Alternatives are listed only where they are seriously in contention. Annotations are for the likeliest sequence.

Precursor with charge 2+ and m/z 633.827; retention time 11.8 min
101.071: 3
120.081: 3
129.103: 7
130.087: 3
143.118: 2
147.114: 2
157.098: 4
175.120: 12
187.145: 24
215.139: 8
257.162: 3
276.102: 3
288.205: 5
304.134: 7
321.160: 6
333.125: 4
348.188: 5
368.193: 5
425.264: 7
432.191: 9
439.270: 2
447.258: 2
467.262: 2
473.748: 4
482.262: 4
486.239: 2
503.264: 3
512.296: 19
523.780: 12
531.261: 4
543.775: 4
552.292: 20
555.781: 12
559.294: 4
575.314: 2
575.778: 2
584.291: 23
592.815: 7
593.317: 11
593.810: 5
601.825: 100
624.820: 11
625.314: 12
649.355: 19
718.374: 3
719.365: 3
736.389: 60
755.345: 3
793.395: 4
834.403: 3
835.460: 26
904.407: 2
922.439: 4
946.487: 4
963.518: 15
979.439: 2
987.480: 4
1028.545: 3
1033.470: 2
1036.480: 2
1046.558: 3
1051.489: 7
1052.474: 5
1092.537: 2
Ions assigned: 101.07 Imm-Q | 129.10 a2 | 157.10 b2 | 175.12 y1 | 276.10 internal M(+15.99)Q | 288.21 y2 | 304.13 b3 | 333.13 internal GM(+15.99)Q | 368.19 b4-CH4SO | 425.26 y3 | 432.19 b4 | 467.26 b5-CH4SO | 473.75 y8-NH3++ | 482.26 y8++ | 503.26 a5 | 512.30 y4 | 523.78 y9-CH4SO++ | 531.26 b5 | 552.29 y10-CH4SO++ | 555.78 y9++ | 575.78 y10-NH3++ | 584.29 y10++ | 601.83 precursor-CH4SO++ | 624.82 precursor-H2O++ | 625.31 precursor-NH3++ | 649.36 y5 | 718.37 y6-H2O | 719.37 y6-NH3 | 736.39 y6 | 835.46 y7 | 946.49 y8-NH3 | 963.52 y8 | 979.44 b9 | 1046.56 y9-CH4SO | 1092.54 b10
Peptide call: VGM(+15.99)QVSHSHIR (prob. 0.99)
Modified residues: oxidation on M3; Intensity explained: 76%; Protein match: Large ribosomal subunit protein bL28 (rpmB, A0A1M6KG55); Order not shown by the fragments: none

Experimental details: The analysed material came from Desulfofundulus sp. TPOSR. Recorded for this sample: strain: TPOSR (DSM 110707); genome: GCF_011393055.1; material: cells; treatment: lactate (20 mM) as electron donor; time: mid-exponential phase. The protease used was trypsin. Instrument: Orbitrap Exploris 480 (fragmentation by HCD).